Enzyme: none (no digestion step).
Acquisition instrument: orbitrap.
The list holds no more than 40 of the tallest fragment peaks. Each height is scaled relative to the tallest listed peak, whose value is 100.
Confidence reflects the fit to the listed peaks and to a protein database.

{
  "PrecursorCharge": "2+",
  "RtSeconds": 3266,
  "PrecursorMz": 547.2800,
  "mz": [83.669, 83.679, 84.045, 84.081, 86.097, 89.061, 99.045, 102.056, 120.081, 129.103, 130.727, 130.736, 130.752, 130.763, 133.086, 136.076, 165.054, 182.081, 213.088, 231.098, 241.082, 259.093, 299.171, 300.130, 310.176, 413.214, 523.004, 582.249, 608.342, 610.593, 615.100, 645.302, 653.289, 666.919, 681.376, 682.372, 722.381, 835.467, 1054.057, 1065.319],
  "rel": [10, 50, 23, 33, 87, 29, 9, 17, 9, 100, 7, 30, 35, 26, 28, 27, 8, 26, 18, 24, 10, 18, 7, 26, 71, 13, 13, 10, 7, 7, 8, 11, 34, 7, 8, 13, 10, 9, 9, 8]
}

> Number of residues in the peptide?
Length: 9 residues.

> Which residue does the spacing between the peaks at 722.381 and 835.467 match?
The gap is 113.086, which matches leucine or isoleucine (L/I), residue mass 113.084.

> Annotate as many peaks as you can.
182.081 -> y1, 310.176 -> y2, 608.342 -> y5, 722.381 -> y6, 835.467 -> y7, 259.093 -> b2, 241.082 -> b2-18, 582.249 -> b5-18, 653.289 -> b6-18, 102.056 -> a1, 231.098 -> a2, 299.171 -> internal NAI, 300.130 -> internal NNA, 413.214 -> internal LNNA, 84.045 -> imm. E-18, 84.081 -> imm. K-17, 86.097 -> imm. L/I, 136.076 -> imm. Y

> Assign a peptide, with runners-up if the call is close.
EELNNAIKY (very strong, 99%)

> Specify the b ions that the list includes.
b2.